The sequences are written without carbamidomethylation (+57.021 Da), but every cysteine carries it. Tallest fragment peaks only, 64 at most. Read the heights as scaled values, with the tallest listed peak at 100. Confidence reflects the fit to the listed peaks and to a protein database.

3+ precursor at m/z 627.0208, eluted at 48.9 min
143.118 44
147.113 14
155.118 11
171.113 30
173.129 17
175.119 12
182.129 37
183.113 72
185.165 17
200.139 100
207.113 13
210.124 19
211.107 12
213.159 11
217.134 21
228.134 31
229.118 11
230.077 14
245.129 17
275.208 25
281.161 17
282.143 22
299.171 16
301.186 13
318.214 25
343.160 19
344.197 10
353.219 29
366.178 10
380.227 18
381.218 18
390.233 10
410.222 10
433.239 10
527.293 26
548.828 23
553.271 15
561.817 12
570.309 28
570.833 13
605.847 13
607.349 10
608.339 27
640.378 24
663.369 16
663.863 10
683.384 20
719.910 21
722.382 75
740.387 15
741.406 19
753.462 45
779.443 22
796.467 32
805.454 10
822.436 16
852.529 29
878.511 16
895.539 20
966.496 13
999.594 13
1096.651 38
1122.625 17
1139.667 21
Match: no reliable match
Precursor neutral mass: 1878.041 Da

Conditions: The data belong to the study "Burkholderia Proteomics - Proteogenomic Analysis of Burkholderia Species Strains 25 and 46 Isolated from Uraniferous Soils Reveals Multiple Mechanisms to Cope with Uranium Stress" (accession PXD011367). Species of origin: Burkholderia sp. H5.7(2011). Experimental condition: strain: SRS-46; genome: SAMN08567954; material: cells; treatment: uranyl nitrate; dose: 1000 µM uranium; time: 1 day; medium: 4 M medium with 0.04% yeast extract. Protein digestion was performed with trypsin. MS used: Q Exactive.